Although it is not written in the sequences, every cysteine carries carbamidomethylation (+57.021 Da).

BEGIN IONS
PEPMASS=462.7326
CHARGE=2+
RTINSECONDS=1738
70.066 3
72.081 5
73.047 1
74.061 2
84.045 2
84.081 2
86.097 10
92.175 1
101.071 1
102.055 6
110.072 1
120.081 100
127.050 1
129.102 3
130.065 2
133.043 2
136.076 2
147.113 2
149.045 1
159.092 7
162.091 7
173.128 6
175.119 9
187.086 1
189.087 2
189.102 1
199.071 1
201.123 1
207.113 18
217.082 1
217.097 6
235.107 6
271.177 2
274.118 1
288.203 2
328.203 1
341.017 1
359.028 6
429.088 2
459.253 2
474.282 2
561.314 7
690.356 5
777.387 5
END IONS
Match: FSESWLR
Confidence: high, 99%
Alternatives: none found
Elemental formula: C43H61N11O12 | Monoisotopic mass: 923.4501 Da | Matched intensity: 77% | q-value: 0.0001 | Organism: Aliivibrio salmonicida | Observed mass: 923.451 Da | Residues the ladder does not order: none
Fragment annotation: 84.045 E-H2O immonium, 86.097 L/I immonium, 102.055 E immonium, 120.081 F immonium, 159.092 W immonium, 175.119 y1, 189.087 SE-CO internal, 199.071 SE-H2O internal, 207.113 a2, 217.082 SE internal, 217.097 b2-H2O, 235.107 b2, 271.177 y2-NH3, 274.118 SW internal, 288.203 y2, 474.282 y3, 561.314 y4, 690.356 y5, 777.387 y6

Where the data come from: In terms of species, the sample is from Aliivibrio salmonicida LFI1238. Sample conditions: strain: LFI1238; medium: minimal medium with 1% beta-chitin as sole carbon source; time: mid-exponential phase. The proteins underwent trypsin digestion. Instrument used: Q Exactive. Fragmentation used: HCD.